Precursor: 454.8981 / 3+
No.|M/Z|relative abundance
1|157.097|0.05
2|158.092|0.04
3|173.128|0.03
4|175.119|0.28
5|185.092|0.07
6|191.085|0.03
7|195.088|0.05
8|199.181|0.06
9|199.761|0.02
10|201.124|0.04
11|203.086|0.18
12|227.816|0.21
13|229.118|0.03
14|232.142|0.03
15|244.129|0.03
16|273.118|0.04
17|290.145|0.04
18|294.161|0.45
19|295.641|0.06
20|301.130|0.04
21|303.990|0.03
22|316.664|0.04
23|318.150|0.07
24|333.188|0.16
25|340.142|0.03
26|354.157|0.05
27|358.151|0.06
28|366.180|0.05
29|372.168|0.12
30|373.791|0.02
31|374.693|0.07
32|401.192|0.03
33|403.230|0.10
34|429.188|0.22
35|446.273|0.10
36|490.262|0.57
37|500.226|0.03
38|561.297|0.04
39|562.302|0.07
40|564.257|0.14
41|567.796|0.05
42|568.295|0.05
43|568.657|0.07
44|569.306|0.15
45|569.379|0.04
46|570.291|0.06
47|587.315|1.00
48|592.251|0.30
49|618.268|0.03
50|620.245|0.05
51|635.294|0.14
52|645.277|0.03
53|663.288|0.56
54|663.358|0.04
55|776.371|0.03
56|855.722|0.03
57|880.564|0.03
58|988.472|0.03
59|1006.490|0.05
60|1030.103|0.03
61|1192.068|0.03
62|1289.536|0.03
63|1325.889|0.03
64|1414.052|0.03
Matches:
* AYHGYAIPSIDR - 0.50
* AYHGYAIPSLDR - 0.50
Labelled peaks, assuming the first:
157.097 internal-PS-28
158.092 y1-17
173.128 internal-SI-28
175.119 y1
185.092 internal-PS
195.088 internal-HG
201.124 internal-SI
229.118 internal-ID
273.118 y2-17
290.145 y2
294.161 y5^2
301.130 internal-YH
354.157 b3-18
358.151 internal-YHG
372.168 b3
401.192 a4
403.230 y3
429.188 b4
490.262 y4
564.257 a5
569.306 y5-18
570.291 y5-17
587.315 y5
592.251 b5
635.294 a6
645.277 b6-18
663.288 b6
776.371 b7

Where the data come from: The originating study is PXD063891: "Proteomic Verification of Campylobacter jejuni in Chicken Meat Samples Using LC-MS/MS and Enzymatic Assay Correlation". Conditions of this sample: material: bacterial colonies isolated from retail chicken meat; medium: selective agar, microaerobic, 37 °C; extract: whole-cell lysate, in-gel trypsin digest. The protease used was trypsin. The instrument used was Orbitrap Exploris 240.